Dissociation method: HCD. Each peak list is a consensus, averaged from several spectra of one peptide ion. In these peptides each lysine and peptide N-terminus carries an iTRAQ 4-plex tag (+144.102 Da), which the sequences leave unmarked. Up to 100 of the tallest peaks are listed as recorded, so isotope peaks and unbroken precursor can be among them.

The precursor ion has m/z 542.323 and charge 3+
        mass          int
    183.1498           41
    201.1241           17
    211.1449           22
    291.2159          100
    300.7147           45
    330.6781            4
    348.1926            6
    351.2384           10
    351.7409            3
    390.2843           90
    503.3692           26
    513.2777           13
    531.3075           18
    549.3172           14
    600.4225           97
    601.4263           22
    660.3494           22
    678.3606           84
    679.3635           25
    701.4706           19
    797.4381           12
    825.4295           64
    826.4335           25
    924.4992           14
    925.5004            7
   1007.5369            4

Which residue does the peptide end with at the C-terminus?
K, that is, lysine.

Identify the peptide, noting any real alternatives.
GFLSEFVTPIVK (99%)

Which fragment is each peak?
291.2159 y1, 390.2843 y2, 503.3692 y3, 600.4225 y4, 300.7147 y4++, 701.4706 y5, 351.2384 y5++, 549.3172 b4, 678.3606 b5, 825.4295 b6, 924.4992 b7, 531.3075 b4-H2O, 660.3494 b5-H2O, 1007.5369 b8-H2O, 797.4381 a6, 183.1498 internal PI-CO, 201.1241 internal LS, 211.1449 internal PI, 348.1926 internal FLS, 351.7409 y5++ M+1, 601.4263 y4 M+1, 679.3635 b5 M+1, 826.4335 b6 M+1, 925.5004 b7 M+1

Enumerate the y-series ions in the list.
y1, y2, y3, y4 and y5.